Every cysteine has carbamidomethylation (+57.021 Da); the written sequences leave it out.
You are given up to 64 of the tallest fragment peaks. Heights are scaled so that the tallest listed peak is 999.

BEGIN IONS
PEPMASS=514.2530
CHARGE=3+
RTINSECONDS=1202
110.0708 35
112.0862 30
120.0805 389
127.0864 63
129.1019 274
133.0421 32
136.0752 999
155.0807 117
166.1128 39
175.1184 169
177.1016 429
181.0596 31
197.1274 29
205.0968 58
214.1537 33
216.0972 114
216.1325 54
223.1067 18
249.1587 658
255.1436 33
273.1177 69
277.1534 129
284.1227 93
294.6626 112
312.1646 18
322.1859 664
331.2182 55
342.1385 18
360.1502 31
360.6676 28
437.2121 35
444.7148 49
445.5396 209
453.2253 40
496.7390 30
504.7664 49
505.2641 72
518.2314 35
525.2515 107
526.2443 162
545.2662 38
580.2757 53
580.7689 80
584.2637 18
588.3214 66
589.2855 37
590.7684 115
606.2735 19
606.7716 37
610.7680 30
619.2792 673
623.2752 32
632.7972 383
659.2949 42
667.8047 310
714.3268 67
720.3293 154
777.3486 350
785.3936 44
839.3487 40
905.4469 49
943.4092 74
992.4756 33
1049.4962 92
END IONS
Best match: LYSQGSKGPGEDFR, confident, 99%
PTMs: none | Formula: C67H101N19O23 | Calculated mass: 1539.7318 Da | Mass error: +3.5 ppm | Explained intensity: 62% | Bond coverage: 12 of 13 | Protein: Prostaglandin-H2 D-isomerase (PTGDS, P41222) | Position in protein: 131-144
Explained peaks: 112.09 imm R-NH3 | 120.08 imm F | 127.09 GP-CO internal | 136.08 imm Y | 155.08 GP internal | 175.12 y1 | 216.10 SQ internal | 216.13 SK internal | 249.16 a2 | 273.12 SQG internal | 277.15 b2 | 284.12 PGE internal | 322.19 y2 | 360.15 SQGS internal | 360.67 y6++ | 437.21 y3 | 444.71 y8-NH3++ | 453.23 y8++ | 496.74 y9++ | 525.25 y10++ | 580.28 y11-H2O++ | 580.77 y11-NH3++ | 589.29 y11++ | 623.28 y5 | 632.80 y12++ | 714.33 y13++ | 720.33 y6 | 777.35 y7 | 905.45 y8 | 992.48 y9 | 1049.50 y10

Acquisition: Species: Homo sapiens. Fragmented using HCD.